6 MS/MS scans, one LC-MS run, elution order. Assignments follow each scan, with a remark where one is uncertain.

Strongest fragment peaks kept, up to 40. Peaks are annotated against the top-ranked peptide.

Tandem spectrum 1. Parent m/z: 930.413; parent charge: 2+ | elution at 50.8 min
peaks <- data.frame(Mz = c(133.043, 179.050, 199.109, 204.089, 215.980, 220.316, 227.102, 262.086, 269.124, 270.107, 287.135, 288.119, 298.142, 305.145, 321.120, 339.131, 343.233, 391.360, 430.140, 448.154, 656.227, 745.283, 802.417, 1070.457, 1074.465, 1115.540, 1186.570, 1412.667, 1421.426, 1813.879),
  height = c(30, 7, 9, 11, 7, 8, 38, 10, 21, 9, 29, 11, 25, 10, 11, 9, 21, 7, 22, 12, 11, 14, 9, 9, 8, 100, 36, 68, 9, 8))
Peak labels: 343.23 (y3+ +PVK); 802.42 (y6+ +EC[Carbamidomethyl]K[Acetyl]); 1115.54 (y9+ +PTD); 1186.57 (y10+ +A); 1412.67 (y12+ +PE); 288.12 (b3+ +EGT); 448.15 (b4+ +C[Carbamidomethyl]); 745.28 (b7+ +PEA); 270.11 (b3-H2O+); 430.14 (b4-H2O+); 656.23 (b6-H2O+); 199.11 (internal-PT); 227.10 (internal-PE); 262.09 (internal-TC[Carbamidomethyl]); 298.14 (internal-PEA); 133.04 (immonium C(cam))
Candidate peptides:
1. EGTC[Carbamidomethyl]PEAPTDEC[Carbamidomethyl]K[Acetyl]PVK, probability 0.40
2. another sequence or form, probability 0.60

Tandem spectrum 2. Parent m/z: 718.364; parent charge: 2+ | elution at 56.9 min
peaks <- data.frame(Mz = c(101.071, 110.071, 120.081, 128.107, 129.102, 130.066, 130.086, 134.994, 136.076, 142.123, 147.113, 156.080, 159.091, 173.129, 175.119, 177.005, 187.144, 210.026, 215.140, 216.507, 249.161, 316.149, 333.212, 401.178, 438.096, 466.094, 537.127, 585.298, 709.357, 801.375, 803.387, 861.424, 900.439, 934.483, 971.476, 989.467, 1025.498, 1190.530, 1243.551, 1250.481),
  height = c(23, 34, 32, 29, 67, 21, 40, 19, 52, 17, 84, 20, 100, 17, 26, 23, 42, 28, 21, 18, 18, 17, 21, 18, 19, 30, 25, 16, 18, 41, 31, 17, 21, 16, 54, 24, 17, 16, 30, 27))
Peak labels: 147.11 (y1+ +K); 333.21 (y3+ +SV); 401.18 (b3+ +[Acetyl]-RSD); 803.39 (b7+); 989.47 (b8+ +W); 1190.53 (b10+ +NS); 129.10 (y1-H2O+); 130.09 (y1-NH3+); 709.36 (precursor-H2O++); 159.09 (immonium W)
Candidate peptides:
1. [Acetyl]-RSDTSLTWNSVK, probability 0.75
2. another sequence or form, probability 0.25

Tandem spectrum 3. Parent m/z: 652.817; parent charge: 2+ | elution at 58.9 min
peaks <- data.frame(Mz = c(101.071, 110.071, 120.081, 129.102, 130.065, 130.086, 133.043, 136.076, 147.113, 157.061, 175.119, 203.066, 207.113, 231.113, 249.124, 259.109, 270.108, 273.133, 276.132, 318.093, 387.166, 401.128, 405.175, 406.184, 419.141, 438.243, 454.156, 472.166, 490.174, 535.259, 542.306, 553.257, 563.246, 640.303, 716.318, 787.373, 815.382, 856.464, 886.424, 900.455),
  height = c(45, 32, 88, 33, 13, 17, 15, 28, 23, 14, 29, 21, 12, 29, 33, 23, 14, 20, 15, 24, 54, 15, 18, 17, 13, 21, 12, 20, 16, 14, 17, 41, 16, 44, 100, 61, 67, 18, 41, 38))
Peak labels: 147.11 (y1+ +K); 438.24 (y4+ +PHG); 640.30 (y6+ +SS[Formyl]); 787.37 (y7+ +F); 900.46 (y8+ +L); 405.18 (b3+ +EFQ); 129.10 (y1-H2O+); 130.09 (y1-NH3+); 535.26 (y5-H2O+); 259.11 (b2-H2O+); 387.17 (b3-H2O+); 249.12 (a2+); 101.07 (immonium Q); 110.07 (immonium H); 120.08 (immonium F)
Candidate peptides:
1. EFQLFSS[Formyl]PHGK, probability 0.50
2. EFQLFS[Formyl]SPHGK, probability 0.35
The fragments leave the site open.

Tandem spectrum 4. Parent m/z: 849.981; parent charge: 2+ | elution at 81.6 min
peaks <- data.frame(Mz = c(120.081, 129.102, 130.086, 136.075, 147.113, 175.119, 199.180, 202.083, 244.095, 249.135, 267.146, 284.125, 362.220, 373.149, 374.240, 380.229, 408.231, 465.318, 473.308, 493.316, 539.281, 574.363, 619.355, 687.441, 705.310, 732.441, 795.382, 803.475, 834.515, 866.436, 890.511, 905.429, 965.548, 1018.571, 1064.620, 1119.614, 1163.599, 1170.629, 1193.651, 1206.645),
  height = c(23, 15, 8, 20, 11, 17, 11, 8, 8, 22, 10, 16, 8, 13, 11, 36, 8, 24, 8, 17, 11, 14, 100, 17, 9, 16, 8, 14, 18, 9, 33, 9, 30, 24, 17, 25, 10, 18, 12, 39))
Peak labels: 175.12 (y1+ +R); 619.36 (y5+); 732.44 (y6+ +I); 803.48 (y7+ +A); 890.51 (y8+ +S); 1018.57 (y9+ +Q); 1119.61 (y10+ +T); 1206.65 (y11+ +S); 267.15 (b2+ +IH[Oxidation]); 380.23 (b3+ +L); 493.32 (b4+ +I); 249.14 (b2-H2O+); 362.22 (b3-H2O+); 465.32 (a4+); 136.08 (immonium Y)
Candidate peptides:
1. IH[Oxidation]LISTQSAIPYALR, probability 0.70
2. another sequence or form, probability 0.30

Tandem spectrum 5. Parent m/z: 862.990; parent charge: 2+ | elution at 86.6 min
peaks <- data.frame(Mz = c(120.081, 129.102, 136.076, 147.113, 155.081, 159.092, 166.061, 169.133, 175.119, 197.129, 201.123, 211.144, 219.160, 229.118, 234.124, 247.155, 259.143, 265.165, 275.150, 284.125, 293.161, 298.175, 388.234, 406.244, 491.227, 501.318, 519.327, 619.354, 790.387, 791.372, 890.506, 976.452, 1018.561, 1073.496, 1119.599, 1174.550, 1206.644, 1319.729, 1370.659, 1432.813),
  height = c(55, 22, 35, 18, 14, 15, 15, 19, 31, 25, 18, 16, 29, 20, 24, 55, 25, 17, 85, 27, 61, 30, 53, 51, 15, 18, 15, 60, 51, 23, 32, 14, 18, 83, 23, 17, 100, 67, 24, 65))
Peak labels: 175.12 (y1+ +R); 619.35 (y5+); 890.51 (y8+ +SAI); 1018.56 (y9+ +Q); 1206.64 (y11+ +ST); 1319.73 (y12+ +I); 1432.81 (y13+ +L); 293.16 (b2+ +[Acetyl]-IH); 406.24 (b3+ +L); 519.33 (b4+ +I); 275.15 (b2-H2O+); 388.23 (b3-H2O+); 501.32 (b4-H2O+); 265.17 (a2+); 201.12 (internal-IS); 211.14 (internal-IP); 136.08 (immonium Y)
Candidate peptides:
1. [Acetyl]-IHLISTQSAIPYALR, probability 0.45
2. another sequence or form, probability 0.55

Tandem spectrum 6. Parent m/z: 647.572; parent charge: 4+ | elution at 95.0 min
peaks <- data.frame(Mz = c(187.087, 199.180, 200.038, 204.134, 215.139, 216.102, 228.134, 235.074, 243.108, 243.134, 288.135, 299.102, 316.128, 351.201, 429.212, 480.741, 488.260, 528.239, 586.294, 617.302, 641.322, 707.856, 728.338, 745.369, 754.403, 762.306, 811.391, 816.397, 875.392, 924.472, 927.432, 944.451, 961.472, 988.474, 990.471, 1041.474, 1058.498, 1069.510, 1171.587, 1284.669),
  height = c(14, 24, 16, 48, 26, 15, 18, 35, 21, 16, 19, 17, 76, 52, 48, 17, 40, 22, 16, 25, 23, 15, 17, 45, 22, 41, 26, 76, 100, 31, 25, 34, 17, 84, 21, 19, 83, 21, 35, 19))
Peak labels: 204.13 (y2+ +GK); 351.20 (y3+ +F); 488.26 (y4+ +H); 617.30 (y5+ +E); 816.40 (y7+ +AQ); 944.45 (y8+ +Q); 1058.50 (y9+ +N); 1171.59 (y10+ +L); 586.29 (y10++); 1284.67 (y11+ +L); 762.31 (b7+); 875.39 (b8+ +L); 988.47 (b9+ +I); 728.34 (y6-NH3+); 927.43 (y8-NH3+); 1041.47 (y9-NH3+); 215.14 (internal-EL-CO); 228.13 (internal-LN); 243.11 (internal-NQ); 243.13 (internal-EL); 288.14 (internal-WE-CO); 316.13 (internal-WE); 429.21 (internal-IWE)
Candidate peptides:
1. [Carbamidomethyl]-SMGGKEDLIWELLNQAQEHFGK, probability 0.30
2. SMGGK[Carbamidomethyl]EDLIWELLNQAQEHFGK, probability 0.30
3. SMGGKE[Carbamidomethyl]DLIWELLNQAQEHFGK, probability 0.05
4. another sequence or form, probability 0.35
The fragments leave the site open.

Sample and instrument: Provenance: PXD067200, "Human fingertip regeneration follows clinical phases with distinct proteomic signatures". This sample is of Homo sapiens origin. Conditions of this sample: material: wound fluid; clinical group: fingertip amputation wound; treatment: silicone finger cap. Proteolytic enzyme: trypsin. MS used: Q Exactive HF.